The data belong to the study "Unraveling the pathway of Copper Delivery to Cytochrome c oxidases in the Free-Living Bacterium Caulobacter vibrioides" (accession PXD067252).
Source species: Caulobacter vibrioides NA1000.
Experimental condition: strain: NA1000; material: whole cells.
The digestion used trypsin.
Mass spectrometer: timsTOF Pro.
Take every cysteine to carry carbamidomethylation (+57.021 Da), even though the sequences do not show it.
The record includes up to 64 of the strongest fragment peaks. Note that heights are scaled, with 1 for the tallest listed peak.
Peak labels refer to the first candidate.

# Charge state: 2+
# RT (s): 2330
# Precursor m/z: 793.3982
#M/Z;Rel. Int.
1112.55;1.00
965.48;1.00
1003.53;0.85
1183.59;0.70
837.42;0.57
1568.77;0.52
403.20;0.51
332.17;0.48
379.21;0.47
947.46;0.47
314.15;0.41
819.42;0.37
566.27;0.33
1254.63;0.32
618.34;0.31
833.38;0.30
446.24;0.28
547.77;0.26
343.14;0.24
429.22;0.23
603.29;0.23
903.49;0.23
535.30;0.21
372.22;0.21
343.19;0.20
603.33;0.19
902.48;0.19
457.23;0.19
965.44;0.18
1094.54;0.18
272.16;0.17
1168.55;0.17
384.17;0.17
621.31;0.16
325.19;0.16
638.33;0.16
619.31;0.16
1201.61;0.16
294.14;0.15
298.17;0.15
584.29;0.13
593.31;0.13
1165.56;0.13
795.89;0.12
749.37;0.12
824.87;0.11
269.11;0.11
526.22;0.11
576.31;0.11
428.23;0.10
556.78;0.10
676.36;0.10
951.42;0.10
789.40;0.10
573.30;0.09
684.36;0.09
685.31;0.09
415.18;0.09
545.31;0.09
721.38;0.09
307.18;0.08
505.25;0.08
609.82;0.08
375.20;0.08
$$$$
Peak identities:
mz,ion
379.21,y3
535.30,y5
837.42,y8
965.48,y9
1112.55,y10
556.78,y10^2
1183.59,y11
1254.63,y12
684.36,y13^2
332.17,b3
403.20,b4
621.31,b6
749.37,b7
618.34,y6-18
819.42,y8-18
947.46,y9-18
1094.54,y10-18
547.77,y10-18^2
314.15,b3-18
603.29,b6-18
593.31,a6
Proposed sequence: MSLAAFQSNTGVGFR
Certainty: very strong
Alternative assignments: nothing close
Calculated mass: 1584.7719 Da
Precursor mass error: +6.3 ppm
Source protein: TonB-dependent receptor (CCNA_00210, A0A0H3C4Q2)
Residues: 261-275
Measured neutral mass: 1584.782 Da
Residues the ladder does not order: M1-S2, S8-T10, G11-V12, G13-R15